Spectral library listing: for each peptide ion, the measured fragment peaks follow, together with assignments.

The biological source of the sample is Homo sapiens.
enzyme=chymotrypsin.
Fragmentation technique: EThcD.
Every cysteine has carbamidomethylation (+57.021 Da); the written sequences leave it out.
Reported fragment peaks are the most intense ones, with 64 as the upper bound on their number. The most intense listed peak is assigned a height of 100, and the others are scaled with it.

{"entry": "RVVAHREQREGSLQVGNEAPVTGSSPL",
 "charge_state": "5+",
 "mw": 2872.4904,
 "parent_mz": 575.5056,
 "mz": [178.315, 497.290, 433.261, 1070.528, 645.354, 368.739, 859.121, 688.368, 830.110, 229.155, 939.162, 1005.506, 1070.027, 372.273, 863.926, 1151.605, 474.929, 607.674, 1302.667, 580.369, 449.691, 868.111, 757.410, 273.204, 812.429, 471.246, 512.958, 835.087, 657.592, 768.381, 901.131, 765.721, 1252.627, 1150.668, 530.280, 443.310, 938.833, 1148.583, 920.817, 1133.637, 508.264, 444.247, 555.309, 639.862, 777.755, 744.396, 512.624, 811.745, 1352.199, 657.843, 1152.554, 263.106, 856.942, 383.896, 863.422, 767.764, 840.762, 1288.684, 444.188, 607.337, 882.783, 445.918, 768.047, 530.030],
 "RelativeIntensity": [100, 73, 66, 53, 52, 48, 48, 48, 38, 38, 36, 36, 36, 34, 33, 32, 30, 30, 29, 29, 27, 26, 25, 25, 25, 23, 22, 21, 19, 19, 19, 18, 18, 18, 18, 18, 17, 17, 17, 16, 16, 16, 16, 16, 15, 15, 15, 15, 14, 14, 14, 14, 13, 13, 13, 13, 13, 13, 13, 13, 13, 12, 12, 12],
 "ann": ["", "c8 2+", "c7 2+", "z21 2+ isotope", "c17 3+", "c6 2+", "c24 3+", "c18 3+", "c23 3+", "y2", "", "z20 2+", "z21 2+", "c3", "", "", "c12 3+", "", "", "c5", "", "z25 3+", "y8", "c2", "z9", "", "c13 3+ isotope", "z24 3+", "", "", "z26 3+", "z22 3+", "", "", "", "c4", "", "", "", "", "", "", "c14 3+", "c10 2+", "", "c20 3+", "c13 3+", "", "", "", "", "", "", "c9 3+", "", "", "", "", "", "c16 3+", "", "c11 3+", "", ""]}
How sure: 0.99

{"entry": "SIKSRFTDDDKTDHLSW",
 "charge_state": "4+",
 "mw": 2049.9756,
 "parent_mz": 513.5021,
 "mz": [769.442, 832.407, 1279.672, 760.930, 711.905, 661.381, 747.463, 664.663, 792.425, 768.939, 591.793, 746.458, 996.989, 706.364, 791.422, 259.213, 534.279, 655.840, 870.425, 419.252, 589.379, 763.878, 853.882, 346.246, 621.980, 617.863, 985.452, 742.329, 631.434, 770.900, 732.315, 907.452, 617.361, 704.388, 1215.505, 1538.881, 641.282, 433.278, 810.366, 387.309, 917.930, 1151.577, 747.929, 1464.627, 889.451, 746.941, 736.448, 952.523, 178.316, 568.330, 837.495, 476.765, 906.449, 888.949, 703.392, 1316.554, 368.728, 1707.762, 1100.478, 1463.623, 660.879, 739.934, 739.435, 1521.857],
 "RelativeIntensity": [100, 52, 49, 47, 42, 41, 40, 38, 38, 36, 36, 36, 35, 35, 34, 31, 30, 29, 29, 27, 27, 24, 24, 24, 24, 23, 21, 20, 20, 19, 19, 18, 18, 16, 16, 16, 16, 16, 15, 15, 15, 15, 15, 14, 14, 14, 14, 12, 12, 12, 12, 11, 11, 11, 11, 11, 11, 10, 10, 10, 10, 9, 9, 9],
 "ann": ["", "c14 2+", "", "", "", "", "", "", "", "", "c10 2+", "", "", "c12 2+", "", "", "c9 2+", "c11 2+", "z7", "c7 2+", "c5", "c13 2+", "z14 2+", "c3", "c16 3+", "", "z8", "z6", "", "", "z12 2+", "", "", "", "z10", "", "z5", "c4", "z13 2+", "", "z15 2+", "", "", "z12+H", "c15 2+ isotope", "", "c6", "c8", "", "", "c7", "c8 2+", "", "c15 2+", "", "z11", "c6 2+", "z14+H", "z9", "z12", "", "", "", ""]}
How sure: 0.99

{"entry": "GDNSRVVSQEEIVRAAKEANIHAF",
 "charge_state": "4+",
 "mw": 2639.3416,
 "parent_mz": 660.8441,
 "mz": [514.267, 991.076, 992.534, 401.183, 990.573, 992.032, 1089.530, 178.312, 960.488, 777.424, 776.922, 841.443, 646.325, 807.760, 1227.652, 929.003, 1142.605, 949.491, 998.523, 1126.108, 956.998, 785.372, 1982.145, 848.393, 1291.639, 1019.469, 982.508, 948.989, 802.396, 702.354, 991.011, 391.158, 1204.588, 1211.134, 970.465, 783.872, 745.396, 933.537, 1985.064, 360.214, 1203.586, 560.283, 1227.149, 803.062, 701.383, 832.432, 857.109, 518.226, 793.917, 570.634, 913.468, 831.775, 803.302, 1478.819, 1170.128, 933.002, 818.437, 603.339, 547.259, 1074.536, 955.439, 1174.606, 1981.136, 1029.043],
 "RelativeIntensity": [100, 92, 70, 61, 47, 44, 44, 38, 38, 38, 35, 35, 31, 31, 27, 27, 27, 26, 25, 24, 24, 22, 21, 21, 21, 20, 20, 20, 20, 20, 20, 19, 19, 18, 18, 18, 17, 17, 17, 17, 15, 15, 15, 15, 15, 15, 14, 14, 14, 14, 14, 14, 14, 13, 13, 13, 13, 13, 13, 13, 12, 12, 12, 12],
 "ann": ["", "", "", "", "", "", "c10", "", "c9", "z14 2+ isotope", "z14 2+", "z15 2+", "c6", "c22 3+", "y11", "c17 2+", "c21 2+", "z17 2+ isotope", "z18 2+", "z20 2+", "y17 2+", "z7", "", "", "", "", "y9-H2O", "z17 2+", "", "", "", "c4", "", "c22 2+", "", "", "c7", "", "", "", "", "", "", "", "", "c8", "", "", "c14 2+", "", "z8", "", "", "", "", "", "", "", "c5", "", "", "", "", "c19 2+"]}
How sure: 0.99

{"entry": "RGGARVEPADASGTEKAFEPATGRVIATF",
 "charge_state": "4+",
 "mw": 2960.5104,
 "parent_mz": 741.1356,
 "mz": [1137.071, 503.193, 1022.518, 690.408, 1175.081, 911.519, 1302.666, 359.216, 919.515, 1111.521, 1026.529, 1027.016, 614.386, 1108.560, 736.368, 178.316, 1452.252, 909.470, 938.496, 881.135, 1338.185, 1111.019, 890.472, 1342.687, 1241.638, 1407.743, 861.455, 810.932, 288.178, 1366.697, 747.428, 800.416, 904.814, 1097.583, 503.109, 933.483, 1145.612, 1236.572, 1356.716, 1184.617, 1365.586, 1224.617, 1321.198, 1001.410, 1491.812, 897.975, 515.318, 479.252, 164.750, 1395.207, 569.339, 1435.652, 889.966, 843.774, 1363.717, 1103.015, 1143.629, 505.194, 1385.737, 1335.713, 918.156, 1110.543, 746.410, 338.161],
 "RelativeIntensity": [100, 97, 83, 82, 66, 64, 64, 63, 61, 59, 56, 55, 54, 52, 50, 48, 40, 39, 39, 38, 38, 38, 38, 37, 36, 36, 35, 35, 35, 33, 31, 31, 31, 30, 29, 29, 28, 26, 26, 25, 25, 25, 24, 24, 24, 22, 22, 21, 21, 21, 21, 20, 19, 19, 19, 18, 18, 17, 16, 16, 16, 16, 16, 16],
 "ann": ["c23 2+", "", "c20 2+", "z6", "z23 2+", "c9", "z25 2+", "c4", "z9", "", "", "", "c6", "c22 2+", "c15 2+", "", "", "c18 2+", "c28 3+", "c26 3+", "z26 2+", "", "z17 2+ isotope", "c14", "c13", "", "z16 2+", "z15 2+", "c3", "z27 2+", "z7", "c16 2+", "c27 3+", "c11", "", "z18 2+", "z11", "", "c27 2+", "c12", "", "b13", "c26 2+", "", "z14", "y17 2+", "c5", "", "", "z28 2+", "", "", "z17 2+", "", "z13", "", "y11-H2O", "", "", "", "", "", "z14 2+", ""]}
How sure: 0.99